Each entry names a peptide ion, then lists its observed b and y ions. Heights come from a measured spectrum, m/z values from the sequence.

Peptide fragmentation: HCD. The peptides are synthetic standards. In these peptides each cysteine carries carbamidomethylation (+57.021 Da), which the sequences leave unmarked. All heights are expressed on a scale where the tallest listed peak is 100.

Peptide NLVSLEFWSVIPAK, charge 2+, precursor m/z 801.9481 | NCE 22
	147.113:3 = y1+
	218.150:1 = y2+
	228.134:33 = b2+
	315.203:100 = y3+
	327.203:44 = b3+
	414.235:9 = b4+
	428.287:25 = y4+
	527.319:4 = b5+
	614.387:16 = y6+
	656.361:10 = b6+
	688.385:8 = y12++
	800.466:16 = y7+
	803.430:6 = b7+
	947.535:21 = y8+
	989.509:9 = b8+
	1076.578:30 = y9+
	1175.609:6 = b10+
	1189.662:13 = y10+
	1276.694:65 = y11+
	1288.694:23 = b11+
	1375.762:25 = y12+

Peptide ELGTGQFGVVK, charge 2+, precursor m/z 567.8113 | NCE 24
	147.113:35 = y1+
	243.134:38 = b2+
	246.181:41 = y2+
	300.155:5 = b3+
	345.250:5 = y3+
	367.713:2 = y7++
	401.203:5 = b4+
	402.271:29 = y4+
	418.237:15 = y8++
	446.748:23 = y9++
	503.290:9 = y10++
	549.340:42 = y5+
	677.398:18 = y6+
	734.420:92 = y7+
	835.467:15 = y8+
	889.441:2 = b9+
	892.489:100 = y9+

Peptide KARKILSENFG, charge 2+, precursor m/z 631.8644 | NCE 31
	223.108:24 = y2+
	337.151:9 = y3+
	356.240:4 = b3+
	463.793:17 = b8++
	484.335:4 = b4+
	520.814:70 = b9++
	567.817:5 = y10++
	594.348:100 = b10++
	597.419:13 = b5+
	710.504:21 = b6+
	797.536:6 = b7+
	926.578:22 = b8+
	1040.621:19 = b9+

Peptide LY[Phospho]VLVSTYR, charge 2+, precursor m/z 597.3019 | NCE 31
	175.119:8 = y1+
	338.182:4 = y2+
	357.121:100 = b2+
	439.230:8 = y3+
	456.189:69 = b3+
	526.262:72 = y4+
	569.273:24 = b4+
	625.330:63 = y5+
	668.342:3 = b5+
	738.414:66 = y6+
	837.483:78 = y7+
	1080.513:24 = y8+